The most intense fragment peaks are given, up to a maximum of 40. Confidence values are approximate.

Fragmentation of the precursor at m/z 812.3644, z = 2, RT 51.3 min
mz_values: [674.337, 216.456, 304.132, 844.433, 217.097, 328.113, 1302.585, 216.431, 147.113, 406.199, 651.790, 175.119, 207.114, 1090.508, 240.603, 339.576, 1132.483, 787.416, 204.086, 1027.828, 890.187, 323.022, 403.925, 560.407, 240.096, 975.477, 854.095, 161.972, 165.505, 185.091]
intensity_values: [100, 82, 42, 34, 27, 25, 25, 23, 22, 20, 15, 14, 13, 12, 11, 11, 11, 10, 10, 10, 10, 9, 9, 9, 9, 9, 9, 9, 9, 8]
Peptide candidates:
1) FSSPDDMGLP(ox)GDLEK 70%
2) none of these 30%
Measured neutral mass: 1622.714 Da
Annotation: 674.34 -> y6+, 304.13 -> b3-H2O+, 844.43 -> y8+, 217.10 -> b2-H2O+, 328.11 -> int PDD, 1302.59 -> y12+, 147.11 -> y1+, 651.79 -> y12++, 207.11 -> a2+, 1090.51 -> y10+, 787.42 -> y7+, 975.48 -> y9+, 185.09 -> int SP

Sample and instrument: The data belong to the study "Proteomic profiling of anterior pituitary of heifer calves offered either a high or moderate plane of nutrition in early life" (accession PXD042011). The sample was sourced from Bos taurus. Recorded for this sample: material: anterior pituitary; time: 21 weeks of age. Peptides were produced with trypsin as the protease. The mass spectrometer used was Q Exactive HF, with HCD as the fragmentation method.